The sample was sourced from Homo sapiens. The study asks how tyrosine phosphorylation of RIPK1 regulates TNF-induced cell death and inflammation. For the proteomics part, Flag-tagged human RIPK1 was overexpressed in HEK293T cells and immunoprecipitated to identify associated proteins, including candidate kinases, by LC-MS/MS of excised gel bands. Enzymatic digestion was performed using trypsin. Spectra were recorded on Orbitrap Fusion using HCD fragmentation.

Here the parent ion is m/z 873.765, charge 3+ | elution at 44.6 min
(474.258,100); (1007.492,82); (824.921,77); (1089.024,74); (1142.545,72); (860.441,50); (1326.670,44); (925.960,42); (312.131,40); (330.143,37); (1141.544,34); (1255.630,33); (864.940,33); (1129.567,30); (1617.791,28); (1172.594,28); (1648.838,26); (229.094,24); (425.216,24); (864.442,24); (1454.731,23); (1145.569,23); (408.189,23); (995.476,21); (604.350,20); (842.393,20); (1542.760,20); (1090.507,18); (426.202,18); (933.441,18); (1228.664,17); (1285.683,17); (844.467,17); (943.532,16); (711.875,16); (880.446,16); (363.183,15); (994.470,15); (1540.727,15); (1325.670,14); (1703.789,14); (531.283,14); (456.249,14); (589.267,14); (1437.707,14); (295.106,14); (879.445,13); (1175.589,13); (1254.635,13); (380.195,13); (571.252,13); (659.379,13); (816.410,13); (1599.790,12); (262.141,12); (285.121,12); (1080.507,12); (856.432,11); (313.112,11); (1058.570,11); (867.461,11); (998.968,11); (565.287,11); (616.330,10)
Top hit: NGGTLYYMAPEHLNDVNAK[+57.0215]PTEK
Confidence: medium
Fragment assignments: y4+ = 474.258, y5+ = 659.379, y8+ = 943.532, y10+ = 1172.594, y11+ = 1285.683, y12++ = 711.875, y14+ = 1648.838, y14++ = 824.921, y15++ = 860.441, y16++ = 925.960, y17++ = 1007.492, y18++ = 1089.024, y19++ = 1145.569, b3+ = 229.094, b4+ = 330.143, y4-H2O+ = 456.249, y14-NH3++ = 816.410, y18-NH3++ = 1080.507, b4-H2O+ = 312.131, b5-H2O+ = 425.216, b5-NH3+ = 426.202, b6-NH3+ = 589.267, internal EHL = 380.195